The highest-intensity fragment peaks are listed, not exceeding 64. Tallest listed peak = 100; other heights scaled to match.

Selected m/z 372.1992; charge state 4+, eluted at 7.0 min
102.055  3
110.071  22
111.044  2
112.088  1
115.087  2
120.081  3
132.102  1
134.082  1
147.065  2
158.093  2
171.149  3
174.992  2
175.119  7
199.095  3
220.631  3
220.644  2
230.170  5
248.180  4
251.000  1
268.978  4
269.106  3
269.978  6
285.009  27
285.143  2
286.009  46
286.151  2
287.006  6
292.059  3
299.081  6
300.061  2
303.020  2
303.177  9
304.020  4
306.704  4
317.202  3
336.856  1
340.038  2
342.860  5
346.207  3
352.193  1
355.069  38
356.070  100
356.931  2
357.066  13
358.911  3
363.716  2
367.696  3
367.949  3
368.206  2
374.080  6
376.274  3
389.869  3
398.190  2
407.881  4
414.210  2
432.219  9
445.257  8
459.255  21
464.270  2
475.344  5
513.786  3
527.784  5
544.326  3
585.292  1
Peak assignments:
mz,ion
102.055,Imm-E
110.071,Imm-H
112.088,Imm-R-NH3
120.081,Imm-F
158.093,y1-NH3
175.119,y1
230.170,tag ion
285.143,y4++
286.151,y2-NH3
303.177,y2
317.202,b1
346.207,b4++
352.193,b7+++
367.696,p-H2O++++
367.949,p-H2O++++ iso1
398.190,y6++
414.210,y3-H2O
432.219,y3
459.255,b6++
464.270,b2
527.784,b7++
585.292,y9++
Candidates: {"(tmt)-SFARPEHEQR": "99%"}
Chemical formula: C61[13C]4H101N20[15N]O19
Monoisotopic mass: 1484.7687 Da
Precursor error: -0.7 ppm
Intensity explained: 24%
Backbone bonds with an ion: 7 of 9
Measured neutral mass: 1484.768 Da

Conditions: Sample species: Oceanidesulfovibrio marinus. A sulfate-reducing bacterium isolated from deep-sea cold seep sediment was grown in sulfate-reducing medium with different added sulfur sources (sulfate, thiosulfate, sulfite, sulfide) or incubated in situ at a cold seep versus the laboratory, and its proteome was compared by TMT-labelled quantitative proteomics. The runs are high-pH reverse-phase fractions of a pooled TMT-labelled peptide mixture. Experimental condition: run type: fraction series; strain: CS1; material: cells. Digestion enzyme: trypsin. These are HCD spectra acquired on Q Exactive Plus.